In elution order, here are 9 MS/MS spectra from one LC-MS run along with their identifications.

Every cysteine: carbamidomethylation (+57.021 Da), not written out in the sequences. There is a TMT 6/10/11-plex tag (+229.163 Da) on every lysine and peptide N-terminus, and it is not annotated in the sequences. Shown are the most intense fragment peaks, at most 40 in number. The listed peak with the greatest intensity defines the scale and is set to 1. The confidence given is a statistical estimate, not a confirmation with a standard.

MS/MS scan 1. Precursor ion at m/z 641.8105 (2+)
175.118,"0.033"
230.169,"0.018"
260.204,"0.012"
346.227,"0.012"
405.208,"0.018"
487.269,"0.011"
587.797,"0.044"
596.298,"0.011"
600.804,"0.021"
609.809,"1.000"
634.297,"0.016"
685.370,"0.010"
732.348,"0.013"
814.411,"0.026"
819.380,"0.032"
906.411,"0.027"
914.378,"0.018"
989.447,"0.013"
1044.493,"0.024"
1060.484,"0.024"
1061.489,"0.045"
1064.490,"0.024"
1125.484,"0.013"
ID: M(ox)SSPTETER, probability 90%
Error: -0.7 ppm; Bonds covered: 5 of 8; From protein: Protein S100 (S100A11, A0ABI7ZF55); Taxon: Felis catus
Interpreted peaks:
175.118  y1
230.169  intact tag
405.208  y3
487.269  b3-CH4SO
609.809  precursor-CH4SO 2+
685.370  b5-CH4SO
732.348  y6
814.411  b6-CH4SO
819.380  y7
906.411  y8
1044.493  b8-CH4SO

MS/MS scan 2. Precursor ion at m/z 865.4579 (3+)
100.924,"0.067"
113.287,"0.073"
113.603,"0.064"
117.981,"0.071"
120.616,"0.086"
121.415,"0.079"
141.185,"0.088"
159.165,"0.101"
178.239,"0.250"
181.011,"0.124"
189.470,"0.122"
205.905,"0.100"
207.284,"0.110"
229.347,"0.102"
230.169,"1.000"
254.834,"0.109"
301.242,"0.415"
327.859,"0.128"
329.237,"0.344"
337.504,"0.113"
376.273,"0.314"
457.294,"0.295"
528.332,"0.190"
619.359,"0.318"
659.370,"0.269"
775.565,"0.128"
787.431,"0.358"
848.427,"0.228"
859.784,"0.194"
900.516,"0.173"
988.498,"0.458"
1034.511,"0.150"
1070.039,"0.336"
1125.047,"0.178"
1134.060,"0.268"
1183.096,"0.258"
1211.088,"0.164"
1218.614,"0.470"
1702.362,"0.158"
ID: VQAMQISEKEEEDNEK, probability 99%
Error: +0.2 ppm; Bonds covered: 8 of 15; From protein: CDV3 homolog (CDV3, A0ABI8A2U5); Taxon: Felis catus
Interpreted peaks:
230.169  intact tag
301.242  a1
329.237  b1
376.273  y1
457.294  b2
528.332  b3
619.359  y3
659.370  b4
787.431  b5
859.784  precursor-NH3 3+
900.516  b6
988.498  b13 2+
1125.047  y15-NH3 2+

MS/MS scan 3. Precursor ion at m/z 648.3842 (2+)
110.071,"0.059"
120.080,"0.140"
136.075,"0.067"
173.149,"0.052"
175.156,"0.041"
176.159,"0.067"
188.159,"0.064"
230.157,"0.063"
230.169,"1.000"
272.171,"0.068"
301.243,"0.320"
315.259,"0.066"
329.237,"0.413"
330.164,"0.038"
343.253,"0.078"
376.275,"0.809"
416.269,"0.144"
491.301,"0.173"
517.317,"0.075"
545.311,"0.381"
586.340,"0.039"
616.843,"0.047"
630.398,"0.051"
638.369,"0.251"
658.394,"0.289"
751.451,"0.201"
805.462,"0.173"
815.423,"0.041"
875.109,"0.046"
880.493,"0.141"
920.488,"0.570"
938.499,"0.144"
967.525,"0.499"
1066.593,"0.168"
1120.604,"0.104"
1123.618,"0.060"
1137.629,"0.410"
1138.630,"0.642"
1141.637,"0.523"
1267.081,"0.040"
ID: VSELFDK, probability 99%
Error: -0.0 ppm; Bonds covered: 6 of 6; From protein: PX domain-containing protein (SNX6, A0ABI7X929); Taxon: Felis catus
Interpreted peaks:
120.080  imm F
230.169  intact tag
301.243  a1
329.237  b1
330.164  internal-SEL
376.275  y1
416.269  b2
491.301  y2
517.317  a3
545.311  b3
630.398  a4
638.369  y3
658.394  b4
751.451  y4
805.462  b5
880.493  y5
920.488  b6
967.525  y6

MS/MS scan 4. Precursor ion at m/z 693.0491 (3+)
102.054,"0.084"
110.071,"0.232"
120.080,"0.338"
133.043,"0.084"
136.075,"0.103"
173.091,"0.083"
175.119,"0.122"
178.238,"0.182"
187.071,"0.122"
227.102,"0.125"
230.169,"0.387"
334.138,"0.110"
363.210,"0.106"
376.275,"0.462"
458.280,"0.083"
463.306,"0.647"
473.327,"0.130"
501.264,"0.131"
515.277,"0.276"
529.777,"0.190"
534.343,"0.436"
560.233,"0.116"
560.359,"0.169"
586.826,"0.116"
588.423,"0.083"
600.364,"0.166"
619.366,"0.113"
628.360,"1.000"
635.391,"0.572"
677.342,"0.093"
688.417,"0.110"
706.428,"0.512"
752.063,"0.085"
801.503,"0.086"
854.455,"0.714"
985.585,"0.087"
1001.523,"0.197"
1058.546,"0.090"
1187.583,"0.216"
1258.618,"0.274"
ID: NGNLPEFGEAIATASK, probability 99%
Error: -0.1 ppm; Bonds covered: 12 of 15; From protein: Talin 1 (TLN1, A0ABI7X3Y4); Taxon: Felis catus
Interpreted peaks:
102.054  imm E
120.080  imm F
173.091  internal-AT
187.071  internal-GE
227.102  internal-PE
230.169  intact tag
334.138  internal-EFG
376.275  y1
463.306  y2
515.277  b3
534.343  y3
560.233  internal-PEFGE
600.364  a4
628.360  b4
635.391  y4
688.417  y5-H2O
706.428  y5
801.503  y6-H2O
854.455  b6
1001.523  b7
1058.546  b8
1187.583  b9
1258.618  b10

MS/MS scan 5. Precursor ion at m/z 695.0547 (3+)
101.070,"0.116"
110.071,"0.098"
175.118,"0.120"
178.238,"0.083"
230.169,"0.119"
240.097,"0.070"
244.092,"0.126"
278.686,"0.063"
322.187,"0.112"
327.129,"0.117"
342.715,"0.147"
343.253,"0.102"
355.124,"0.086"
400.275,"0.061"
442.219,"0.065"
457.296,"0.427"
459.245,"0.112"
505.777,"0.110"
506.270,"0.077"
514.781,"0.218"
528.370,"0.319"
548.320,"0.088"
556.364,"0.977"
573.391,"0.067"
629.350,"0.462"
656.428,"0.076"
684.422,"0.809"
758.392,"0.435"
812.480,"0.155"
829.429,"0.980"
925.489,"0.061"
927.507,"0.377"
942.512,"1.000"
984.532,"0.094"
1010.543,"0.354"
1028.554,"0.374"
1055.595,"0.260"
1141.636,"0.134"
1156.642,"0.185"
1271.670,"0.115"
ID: IGGVQQDTILAEGLHFR, probability 99%
Error: -0.1 ppm; Bonds covered: 15 of 16; From protein: Prohibitin (PHB2, A0ABI7YQ03); Taxon: Felis catus
Interpreted peaks:
101.070  imm Q
110.071  imm H
175.118  y1
230.169  intact tag
244.092  internal-QD
322.187  y2
343.253  b1
400.275  b2
442.219  y3-NH3
457.296  b3
459.245  y3
528.370  a4
556.364  b4
629.350  y5
656.428  a5
684.422  b5
758.392  y6
812.480  b6
829.429  y7
925.489  y8-NH3
927.507  b7
942.512  y8
1010.543  b8-H2O
1028.554  b8
1055.595  y9
1141.636  b9
1156.642  y10
1271.670  y11

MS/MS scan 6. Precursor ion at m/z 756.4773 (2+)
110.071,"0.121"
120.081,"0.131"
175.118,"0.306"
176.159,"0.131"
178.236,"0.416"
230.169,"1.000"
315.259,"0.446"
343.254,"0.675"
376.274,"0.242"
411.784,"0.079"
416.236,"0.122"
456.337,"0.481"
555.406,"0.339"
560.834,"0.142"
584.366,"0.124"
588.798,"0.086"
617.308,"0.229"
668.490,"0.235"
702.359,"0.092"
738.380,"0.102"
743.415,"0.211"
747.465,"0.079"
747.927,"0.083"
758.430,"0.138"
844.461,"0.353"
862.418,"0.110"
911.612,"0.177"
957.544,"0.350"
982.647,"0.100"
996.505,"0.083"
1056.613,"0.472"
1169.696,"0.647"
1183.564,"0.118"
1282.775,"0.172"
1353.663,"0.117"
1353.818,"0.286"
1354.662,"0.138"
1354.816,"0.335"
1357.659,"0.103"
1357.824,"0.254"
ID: IIVLTAAAQGIGR, probability 99%
Error: +0.2 ppm; Bonds covered: 8 of 12; From protein: Dehydrogenase/reductase SDR family member 6 (BDH2, A0ABI8A0G2); Taxon: Felis catus
Interpreted peaks:
175.118  y1
230.169  intact tag
315.259  a1
343.254  b1
456.337  b2
555.406  b3
668.490  b4
743.415  y8
747.465  precursor-H2O 2+
844.461  y9
911.612  b7
957.544  y10
982.647  b8
1056.613  y11
1169.696  y12

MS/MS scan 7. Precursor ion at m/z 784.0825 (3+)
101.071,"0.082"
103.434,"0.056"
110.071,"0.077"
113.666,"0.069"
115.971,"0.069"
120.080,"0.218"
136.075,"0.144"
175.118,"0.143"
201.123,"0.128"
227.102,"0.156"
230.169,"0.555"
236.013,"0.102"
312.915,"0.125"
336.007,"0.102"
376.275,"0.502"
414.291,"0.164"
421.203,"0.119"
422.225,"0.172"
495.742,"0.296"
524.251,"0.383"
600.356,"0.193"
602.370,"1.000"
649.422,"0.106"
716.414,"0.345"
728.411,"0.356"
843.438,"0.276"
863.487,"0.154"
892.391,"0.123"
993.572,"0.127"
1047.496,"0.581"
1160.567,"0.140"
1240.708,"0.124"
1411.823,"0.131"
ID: EQLQDM(ox)GLVDLFNPEK, probability 99%
Error: -1.5 ppm; Bonds covered: 9 of 15; From protein: Serpin family C member 1 (SERPINC1, A0ABI7WBG2); Taxon: Felis catus
Interpreted peaks:
101.071  imm Q
120.080  imm F
227.102  internal-PE
230.169  intact tag
376.275  y1
600.356  b3
602.370  y3
716.414  y4
728.411  b4
843.438  b5
863.487  y5
1047.496  b7
1160.567  b8

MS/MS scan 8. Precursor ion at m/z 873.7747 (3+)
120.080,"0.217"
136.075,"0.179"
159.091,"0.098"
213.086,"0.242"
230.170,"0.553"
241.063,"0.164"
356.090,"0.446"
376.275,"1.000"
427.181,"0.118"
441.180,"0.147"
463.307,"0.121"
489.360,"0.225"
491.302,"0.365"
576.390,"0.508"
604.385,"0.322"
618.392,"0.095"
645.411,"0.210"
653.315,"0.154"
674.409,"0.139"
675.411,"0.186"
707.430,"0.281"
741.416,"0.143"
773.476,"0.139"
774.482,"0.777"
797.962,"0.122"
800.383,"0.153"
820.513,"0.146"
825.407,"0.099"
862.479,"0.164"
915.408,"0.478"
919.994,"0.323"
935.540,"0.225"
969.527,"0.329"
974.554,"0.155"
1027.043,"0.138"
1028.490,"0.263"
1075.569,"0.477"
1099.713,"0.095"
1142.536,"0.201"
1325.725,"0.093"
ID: YMEFDLNNEGEIDLMSLK, probability 99%
Error: +0.3 ppm; Bonds covered: 11 of 17; From protein: Allograft inflammatory factor 1 like (AIF1L, A0ABI8APK7); Taxon: Felis catus
Interpreted peaks:
120.080  imm F
136.075  imm Y
230.170  intact tag
376.275  y1
489.360  y2
576.390  y3
653.315  b3
707.430  y4
800.383  b4
820.513  y5
915.408  b5
935.540  y6
1028.490  b6
1142.536  b7

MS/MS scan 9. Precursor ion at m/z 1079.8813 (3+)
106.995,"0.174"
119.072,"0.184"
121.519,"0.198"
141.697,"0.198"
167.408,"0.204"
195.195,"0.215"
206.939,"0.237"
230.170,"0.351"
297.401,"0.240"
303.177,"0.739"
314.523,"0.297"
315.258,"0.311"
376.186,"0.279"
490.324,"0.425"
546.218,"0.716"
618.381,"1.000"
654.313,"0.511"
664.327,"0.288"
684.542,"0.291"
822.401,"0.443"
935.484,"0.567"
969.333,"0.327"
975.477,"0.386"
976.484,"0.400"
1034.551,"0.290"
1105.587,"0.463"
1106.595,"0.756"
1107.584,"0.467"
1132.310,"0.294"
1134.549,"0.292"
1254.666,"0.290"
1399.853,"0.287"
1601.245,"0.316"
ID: YM(ox)NPAIVAPDAFDIIDLSAGGQLTTDQR, probability 90%
Error: -0.2 ppm; Bonds covered: 7 of 27; From protein: IQ motif containing GTPase activating protein 1 (IQGAP1, A0ABI7Y4J9); Taxon: Felis catus
Interpreted peaks:
230.170  intact tag
303.177  y2
376.186  internal-FDI
546.218  internal-PDAFD
654.313  b3
822.401  b5
935.484  b6
975.477  y9
976.484  y9 isotope
1034.551  b7
1105.587  b8

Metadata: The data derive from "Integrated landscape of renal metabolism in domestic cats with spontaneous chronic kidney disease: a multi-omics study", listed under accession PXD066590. Sampled organism(s): Felis catus. Sample conditions: material: kidney cortex. For digestion, trypsin was used. Instrument = Orbitrap Fusion Lumos.